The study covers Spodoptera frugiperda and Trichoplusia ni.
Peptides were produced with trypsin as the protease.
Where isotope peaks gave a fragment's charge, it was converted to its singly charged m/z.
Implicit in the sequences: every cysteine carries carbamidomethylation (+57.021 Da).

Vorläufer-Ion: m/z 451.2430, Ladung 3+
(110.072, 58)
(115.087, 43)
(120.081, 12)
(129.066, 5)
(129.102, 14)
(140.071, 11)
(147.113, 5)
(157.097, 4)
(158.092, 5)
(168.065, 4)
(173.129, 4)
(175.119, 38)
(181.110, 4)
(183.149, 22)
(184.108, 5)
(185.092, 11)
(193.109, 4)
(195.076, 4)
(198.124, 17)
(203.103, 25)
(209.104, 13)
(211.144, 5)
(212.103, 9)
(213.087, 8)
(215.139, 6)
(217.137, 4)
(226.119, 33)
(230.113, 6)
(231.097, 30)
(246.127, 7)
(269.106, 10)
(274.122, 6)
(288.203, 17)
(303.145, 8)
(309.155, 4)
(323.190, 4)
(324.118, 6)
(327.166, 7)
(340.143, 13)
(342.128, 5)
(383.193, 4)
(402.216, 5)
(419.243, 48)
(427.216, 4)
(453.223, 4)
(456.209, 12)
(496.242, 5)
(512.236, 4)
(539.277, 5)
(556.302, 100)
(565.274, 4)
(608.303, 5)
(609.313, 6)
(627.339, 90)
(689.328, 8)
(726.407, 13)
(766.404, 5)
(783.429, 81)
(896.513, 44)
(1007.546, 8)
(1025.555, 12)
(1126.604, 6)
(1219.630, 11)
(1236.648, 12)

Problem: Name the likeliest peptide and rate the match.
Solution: PQTELGVAHMLR
How sure: near certain
Other possibilities: none

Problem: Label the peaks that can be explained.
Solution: imm H 110.072 | int(GV-CO) 129.102 | int(GV) 157.097 | y1-NH3 158.092 | y1 175.119 | int(AH-CO) 181.110 | a2 198.124 | int(TE-CO) 203.103 | int(AH) 209.104 | int(QT-H2O) 212.103 | int(TE-H2O) 213.087 | b2 226.119 | int(QT) 230.113 | int(TE) 231.097 | int(HM) 269.106 | y2 288.203 | b3-H2O 309.155 | b3 327.166 | int(AHM) 340.143 | y3-NH3 402.216 | y3 419.243 | b4 456.209 | y4-NH3 539.277 | y4 556.302 | b6-H2O 608.303 | y5 627.339 | y6 726.407 | y7-NH3 766.404 | y7 783.429 | y8 896.513 | y9-H2O 1007.546 | y9 1025.555 | y10 1126.604 | y11-H2O 1236.648

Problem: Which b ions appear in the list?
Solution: b2, b3 and b4.